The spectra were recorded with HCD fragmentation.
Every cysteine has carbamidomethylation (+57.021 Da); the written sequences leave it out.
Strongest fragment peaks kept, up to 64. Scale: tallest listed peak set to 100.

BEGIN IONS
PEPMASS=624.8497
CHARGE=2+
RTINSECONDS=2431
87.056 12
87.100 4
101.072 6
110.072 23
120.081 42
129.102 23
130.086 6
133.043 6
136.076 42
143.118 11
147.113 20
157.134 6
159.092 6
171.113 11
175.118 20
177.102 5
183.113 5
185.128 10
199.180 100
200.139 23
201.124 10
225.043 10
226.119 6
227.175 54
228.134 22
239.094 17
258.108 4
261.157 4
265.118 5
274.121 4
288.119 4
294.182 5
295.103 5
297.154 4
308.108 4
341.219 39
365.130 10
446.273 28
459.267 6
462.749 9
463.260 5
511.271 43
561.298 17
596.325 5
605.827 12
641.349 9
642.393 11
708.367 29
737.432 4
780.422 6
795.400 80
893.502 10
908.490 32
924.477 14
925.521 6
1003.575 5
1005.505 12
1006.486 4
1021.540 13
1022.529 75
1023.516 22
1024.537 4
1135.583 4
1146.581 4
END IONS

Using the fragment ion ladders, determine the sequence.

Neutral mass 1247.685 Da (precursor m/z 624.8497, 2+).

The y-ion series, read from the C-terminus, with a start of 19.018 (water plus a proton):
y1 175.118: +156.100 = R
y 446.273: +271.155 = an unresolved gap
y 561.298: +115.025 = D
y 708.367: +147.069 = F
y 795.400: +87.033 = S
y 908.490: +113.090 = L/I
y 1022.529: +114.039 = N
Last y ion to whole peptide (MH+): 226.16 = a gap consistent with L/I + L/I

b ions in order from the N-terminus, measured from a proton (1.007):
b2 227.175: +226.168 = a gap consistent with L/I + L/I
b3 341.219: +114.044 = N

The steps fix <gap 226.168>NLSFD<gap 271.155>R, where a mass stands for residues that they leave open. L = Leu or Ile.

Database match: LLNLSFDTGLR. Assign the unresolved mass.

LL weighs 226.168, for the gap of 226.168.
TGL weighs 271.153, for the gap of 271.155.
Total: 1247.687 Da calculated, 1247.685 Da from the precursor.

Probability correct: 99%
Peaks accounted for: 175.118 y1; 446.273 y4; 561.298 y5; 708.367 y6; 795.400 y7; 908.490 y8; 1022.529 y9; 227.175 b2; 341.219 b3; 1005.505 y9-NH3; 199.180 a2; 143.118 internal GL-CO; 171.113 internal GL; 183.113 internal LS-H2O; 200.139 internal LN-CO; 201.124 internal LS; 228.134 internal LN; 87.056 immonium N; 120.081 immonium F